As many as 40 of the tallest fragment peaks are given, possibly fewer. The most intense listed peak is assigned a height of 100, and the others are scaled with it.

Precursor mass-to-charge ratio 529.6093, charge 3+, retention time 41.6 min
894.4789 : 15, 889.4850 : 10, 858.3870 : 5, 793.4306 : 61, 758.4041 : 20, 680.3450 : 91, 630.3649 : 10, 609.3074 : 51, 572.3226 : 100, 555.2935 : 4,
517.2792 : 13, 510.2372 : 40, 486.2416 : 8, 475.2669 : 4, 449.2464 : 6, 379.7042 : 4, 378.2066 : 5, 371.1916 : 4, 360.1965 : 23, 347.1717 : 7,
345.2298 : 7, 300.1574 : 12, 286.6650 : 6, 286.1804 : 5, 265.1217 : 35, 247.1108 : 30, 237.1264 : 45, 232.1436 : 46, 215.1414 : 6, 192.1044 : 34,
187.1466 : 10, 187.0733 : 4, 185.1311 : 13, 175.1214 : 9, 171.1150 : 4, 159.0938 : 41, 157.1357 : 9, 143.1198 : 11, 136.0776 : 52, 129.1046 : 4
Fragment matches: 175.12: y(1) +R, 345.23: y(3) +GI, 517.28: y(5) +GD, 630.36: y(6) +L, 858.39: b(8), 449.25: y(9)-H2O^2+, 136.08: Y immonium
Putative peptide: GHYSVQEGVLGDGIR
Probability correct: 90%
Mods: none
Chemical formula: C68H107N21O23
Matched intensity: 12%
Backbone bonds with an ion: 5 of 14
Residues the ladder does not order: G1-G8, G11-D12, G13-I14
Likely co-fragmented peptide: ADIWPATQR, 2+, precursor 529.28. Ions: 187.07: b(2), 300.16: b(3), 475.27: y(4), 486.24: b(4), 572.32: y(5), 758.40: y(6)

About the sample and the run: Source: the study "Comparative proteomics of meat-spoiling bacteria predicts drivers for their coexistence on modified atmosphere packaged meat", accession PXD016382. Experimental condition: material: bacterial cells; medium: meat simulation medium; time: exponential growth phase. Protease: trypsin. Fragment spectra were generated by HCD and measured on Q Exactive HF-X.